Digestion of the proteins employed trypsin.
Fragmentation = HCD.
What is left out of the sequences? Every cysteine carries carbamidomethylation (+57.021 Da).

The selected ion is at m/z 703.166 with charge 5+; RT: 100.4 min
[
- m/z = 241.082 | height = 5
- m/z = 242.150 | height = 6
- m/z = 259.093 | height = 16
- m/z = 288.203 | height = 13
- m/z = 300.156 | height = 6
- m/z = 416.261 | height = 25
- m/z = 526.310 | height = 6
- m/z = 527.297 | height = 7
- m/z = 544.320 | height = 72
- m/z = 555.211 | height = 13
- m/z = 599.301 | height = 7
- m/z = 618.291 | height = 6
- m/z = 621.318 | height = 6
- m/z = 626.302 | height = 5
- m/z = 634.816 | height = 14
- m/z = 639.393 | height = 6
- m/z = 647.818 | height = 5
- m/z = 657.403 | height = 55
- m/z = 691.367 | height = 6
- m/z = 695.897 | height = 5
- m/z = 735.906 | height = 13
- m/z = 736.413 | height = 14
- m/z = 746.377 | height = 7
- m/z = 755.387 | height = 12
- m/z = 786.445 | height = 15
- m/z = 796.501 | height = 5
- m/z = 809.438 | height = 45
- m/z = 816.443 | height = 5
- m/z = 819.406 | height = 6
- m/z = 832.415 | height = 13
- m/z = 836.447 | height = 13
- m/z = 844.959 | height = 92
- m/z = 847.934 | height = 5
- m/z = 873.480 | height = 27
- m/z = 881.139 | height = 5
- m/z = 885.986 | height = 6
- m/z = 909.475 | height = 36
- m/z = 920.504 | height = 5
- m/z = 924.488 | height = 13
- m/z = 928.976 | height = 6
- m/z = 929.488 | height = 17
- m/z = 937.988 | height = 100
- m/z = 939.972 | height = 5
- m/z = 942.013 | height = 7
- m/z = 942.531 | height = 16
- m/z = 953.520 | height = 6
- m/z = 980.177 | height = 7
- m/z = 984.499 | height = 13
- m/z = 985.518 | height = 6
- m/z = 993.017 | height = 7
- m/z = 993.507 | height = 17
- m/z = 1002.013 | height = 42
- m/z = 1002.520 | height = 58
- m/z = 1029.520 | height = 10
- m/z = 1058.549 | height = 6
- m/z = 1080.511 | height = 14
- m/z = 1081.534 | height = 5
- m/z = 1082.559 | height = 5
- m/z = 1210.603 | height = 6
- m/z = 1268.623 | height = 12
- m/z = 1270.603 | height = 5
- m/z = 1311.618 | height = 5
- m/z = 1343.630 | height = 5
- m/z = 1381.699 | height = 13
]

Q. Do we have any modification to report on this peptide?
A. Negative.

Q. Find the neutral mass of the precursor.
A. M = (m/z − 1.00728) × 5 = 3510.794 Da.

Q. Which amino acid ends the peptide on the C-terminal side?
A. Residue: arginine (R).

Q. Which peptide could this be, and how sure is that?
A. GLEEENAQLRGALQQGEAFQRALESELQQLR
ID confidence: 99%

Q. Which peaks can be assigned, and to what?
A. 288.203 y2; 416.261 y3; 544.320 y4; 657.403 y5; 786.445 y6; 873.480 y7; 1002.520 y8; 735.906 y12 2+; 809.438 y13 2+; 844.959 y14 2+; 909.475 y15 2+; 937.988 y16 2+; 1002.013 y17 2+; 881.139 y23 3+; 985.518 y26 3+; 300.156 b3; 599.301 b11 2+; 1268.623 b12; 634.816 b12 2+; 1381.699 b13; 691.367 b13 2+; 755.387 b14 2+; 819.406 b15 2+; 847.934 b16 2+; 526.310 y4-H2O; 527.297 y4-NH3; 984.499 y8-H2O; 836.447 y14-NH3 2+; 928.976 y16-H2O 2+; 929.488 y16-NH3 2+; 993.017 y17-H2O 2+; 993.507 y17-NH3 2+; 626.302 b12-NH3 2+; 746.377 b14-H2O 2+; 241.082 EE-H2O internal; 242.150 QL internal; 259.093 EE internal; 736.413 y12 2+ M+1

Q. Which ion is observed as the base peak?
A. m/z 937.988 is identified as y16 2+, representing the last 16 residues (GEAFQRALESELQQLR), charge 2+.